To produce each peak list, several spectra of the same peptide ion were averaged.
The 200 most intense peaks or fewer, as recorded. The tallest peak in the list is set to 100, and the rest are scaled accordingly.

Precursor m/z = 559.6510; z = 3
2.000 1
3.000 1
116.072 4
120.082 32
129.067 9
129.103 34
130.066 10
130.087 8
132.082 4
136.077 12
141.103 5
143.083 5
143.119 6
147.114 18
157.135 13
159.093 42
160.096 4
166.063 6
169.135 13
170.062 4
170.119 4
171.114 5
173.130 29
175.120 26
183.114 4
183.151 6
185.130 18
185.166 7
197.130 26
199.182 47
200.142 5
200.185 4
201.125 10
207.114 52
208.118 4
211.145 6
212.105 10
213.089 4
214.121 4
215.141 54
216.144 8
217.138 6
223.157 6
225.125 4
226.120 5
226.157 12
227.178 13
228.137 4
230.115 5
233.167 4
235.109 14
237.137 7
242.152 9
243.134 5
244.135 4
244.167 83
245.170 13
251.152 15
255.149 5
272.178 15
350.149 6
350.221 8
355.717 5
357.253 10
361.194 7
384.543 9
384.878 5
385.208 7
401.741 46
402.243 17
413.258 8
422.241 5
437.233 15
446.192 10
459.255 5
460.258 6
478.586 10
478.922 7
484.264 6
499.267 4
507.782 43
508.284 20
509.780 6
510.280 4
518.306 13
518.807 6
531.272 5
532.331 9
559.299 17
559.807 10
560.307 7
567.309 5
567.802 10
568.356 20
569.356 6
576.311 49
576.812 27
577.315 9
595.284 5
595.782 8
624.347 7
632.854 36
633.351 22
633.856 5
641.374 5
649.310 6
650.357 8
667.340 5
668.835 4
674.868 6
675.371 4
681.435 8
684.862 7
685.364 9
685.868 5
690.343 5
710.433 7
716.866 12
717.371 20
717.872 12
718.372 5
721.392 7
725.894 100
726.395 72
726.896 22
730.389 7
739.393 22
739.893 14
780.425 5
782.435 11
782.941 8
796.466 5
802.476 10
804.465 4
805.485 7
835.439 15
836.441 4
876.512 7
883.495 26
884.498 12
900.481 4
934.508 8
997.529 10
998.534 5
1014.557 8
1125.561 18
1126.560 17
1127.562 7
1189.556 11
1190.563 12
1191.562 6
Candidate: IIWIHPDNRPFLR, secure, 99%
Modified residues: none; Calculated monoisotopic mass: 1675.9311 Da; Cleavages seen: 9 of 12; Residues the ladder does not order: N8-R9, P10-L12
Assignments:
725.894,y11++
726.395,y11++ M+1
576.311,y9++
199.182,a2+
401.741,y6++
507.782,y8++
159.093,W immonium
632.854,y10++
120.082,F immonium
576.812,y9++ M+1
175.120,y1+
726.896,y11++ M+2
633.351,y10++ M+1
508.284,y8++ M+1
402.243,y6++ M+1
437.233,internal WIH
227.178,b2+
782.435,y12++
802.476,y6+
997.529,y8-NH3+
567.802,y9-NH3++
532.331,y4+
577.315,y9++ M+2
413.258,b3+
782.941,y12++ M+1
1014.557,y8+
624.347,y10-NH3++
484.264,y11+++
350.149,internal HPD
998.534,y8-NH3+ M+1
422.241,y10+++
567.309,y9-H2O++
459.255,y7++
633.856,y10++ M+2
900.481,y7-NH3+
200.185,a2+ M+1
499.267,y8-NH3++
160.096,W immonium M+1

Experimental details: The sample comes from Escherichia coli. Peptide fragmentation: HCD.